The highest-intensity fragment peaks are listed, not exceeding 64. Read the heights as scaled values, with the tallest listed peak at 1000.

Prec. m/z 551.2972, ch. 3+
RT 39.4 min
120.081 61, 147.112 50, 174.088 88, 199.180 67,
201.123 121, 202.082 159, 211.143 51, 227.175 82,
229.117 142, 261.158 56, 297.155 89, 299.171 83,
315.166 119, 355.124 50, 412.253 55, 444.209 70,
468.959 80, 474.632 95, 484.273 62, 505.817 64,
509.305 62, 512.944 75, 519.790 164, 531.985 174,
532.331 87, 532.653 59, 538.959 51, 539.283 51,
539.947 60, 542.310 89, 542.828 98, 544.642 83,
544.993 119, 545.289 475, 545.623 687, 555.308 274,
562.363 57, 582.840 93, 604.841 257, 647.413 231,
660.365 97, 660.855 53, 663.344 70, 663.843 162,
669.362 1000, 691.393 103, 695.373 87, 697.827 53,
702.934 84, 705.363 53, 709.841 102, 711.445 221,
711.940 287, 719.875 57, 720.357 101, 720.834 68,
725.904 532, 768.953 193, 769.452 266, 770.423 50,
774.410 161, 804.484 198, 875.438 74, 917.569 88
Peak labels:
* 519.790 = y10^2
* 555.308 = y11^2
* 604.841 = y12^2
* 669.362 = y13^2
* 725.904 = y14^2
* 484.273 = y14^3
* 202.082 = b2
* 315.166 = b3
* 444.209 = b4
* 660.855 = y13-NH3^2
* 297.155 = b3-H2O
* 174.088 = a2
* 545.289 = parent-H2O^3
* 545.623 = parent-NH3^3
* 201.123 = SI internal
* 229.117 = EV internal
Top candidate: NSIEVAGLSHGLEGLR, 90%
Molecular formula: C70H118N22O24 | Monoisotopic mass: 1650.8689 Da | Intensity explained: 47% | Neutral mass: 1650.870 Da | Order not fixed by the main ion series: N1-S2, G7-R16

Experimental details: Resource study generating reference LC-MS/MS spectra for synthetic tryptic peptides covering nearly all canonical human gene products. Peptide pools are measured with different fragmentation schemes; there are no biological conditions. Sample conditions: run type: standard. Fragmentation by HCD. Material: synthetic peptides.